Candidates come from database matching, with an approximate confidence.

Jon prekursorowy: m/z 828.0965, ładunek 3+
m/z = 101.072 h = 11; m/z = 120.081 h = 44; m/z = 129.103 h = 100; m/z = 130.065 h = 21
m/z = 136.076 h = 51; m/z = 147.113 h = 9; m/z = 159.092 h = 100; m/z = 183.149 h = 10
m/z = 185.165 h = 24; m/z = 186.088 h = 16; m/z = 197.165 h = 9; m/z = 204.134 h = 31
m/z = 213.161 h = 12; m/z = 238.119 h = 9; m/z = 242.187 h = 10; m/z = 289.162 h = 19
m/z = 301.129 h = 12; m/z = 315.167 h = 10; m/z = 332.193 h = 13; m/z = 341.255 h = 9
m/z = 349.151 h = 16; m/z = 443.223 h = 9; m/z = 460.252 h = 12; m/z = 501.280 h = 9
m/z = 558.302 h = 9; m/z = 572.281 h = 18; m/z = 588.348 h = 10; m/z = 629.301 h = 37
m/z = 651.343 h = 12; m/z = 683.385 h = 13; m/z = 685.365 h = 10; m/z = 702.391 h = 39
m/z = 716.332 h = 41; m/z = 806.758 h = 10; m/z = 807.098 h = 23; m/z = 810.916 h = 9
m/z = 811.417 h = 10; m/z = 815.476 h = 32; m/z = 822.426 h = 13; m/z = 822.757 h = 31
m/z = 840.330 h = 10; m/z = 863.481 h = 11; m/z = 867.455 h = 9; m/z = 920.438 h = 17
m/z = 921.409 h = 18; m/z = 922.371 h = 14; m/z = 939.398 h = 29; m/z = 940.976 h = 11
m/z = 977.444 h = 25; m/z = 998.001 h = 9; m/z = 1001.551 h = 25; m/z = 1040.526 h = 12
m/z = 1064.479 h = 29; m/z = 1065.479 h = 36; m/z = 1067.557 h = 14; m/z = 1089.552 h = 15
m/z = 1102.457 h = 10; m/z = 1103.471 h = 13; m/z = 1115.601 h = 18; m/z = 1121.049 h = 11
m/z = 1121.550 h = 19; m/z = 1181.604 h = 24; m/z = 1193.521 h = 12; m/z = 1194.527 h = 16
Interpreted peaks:
y1 147.113
y2 204.134
y3 332.193
y4 460.252
y5 588.348
y6 702.391
y7 815.476
y8 1001.551
y8²⁺ 501.280
y9 1115.601
y9²⁺ 558.302
y10²⁺ 651.343
y16²⁺ 998.001
y18²⁺ 1121.049
b2 242.187
b3 341.255
b9 1067.557
b10 1181.604
y1-H2O 129.103
y3-NH3 315.167
y4-NH3 443.223
y6-NH3 685.365
prec-CH4SO³⁺ 806.758
prec-NH3³⁺ 822.426
Imm-Q 101.072
Imm-F 120.081
Imm-W 159.092
prec-CH4SO³⁺ isotope 807.098
prec-NH3³⁺ isotope 822.757
y18²⁺ isotope 1121.550
Proposed peptide: KIVM(ox)DFLGFNWNWINKQQGK
Posterior probability: 99%
Elemental formula: C116H172N30O29S
Theoretical neutral mass: 2481.2627 Da
Mass error: +2.0 ppm
Matched intensity: 53%
Organism: Homo sapiens
Measured neutral mass: 2481.268 Da
Likely interfering peptide: QDHPSSMGVYGQESGGFSGPGENR, charge 3, m/z 827.36; its peaks: y2 289.162, y5 572.281, y6 629.301, y7 716.332, b8 840.330, b9 939.398, y10 977.444, y11 1064.479, b10 1102.457, y12 1193.521

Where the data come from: Origin (species): Homo sapiens. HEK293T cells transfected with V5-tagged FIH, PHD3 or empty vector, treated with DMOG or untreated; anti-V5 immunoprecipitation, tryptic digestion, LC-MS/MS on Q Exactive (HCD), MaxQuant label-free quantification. Digestion enzyme: trypsin. The peptide ions were fragmented by HCD.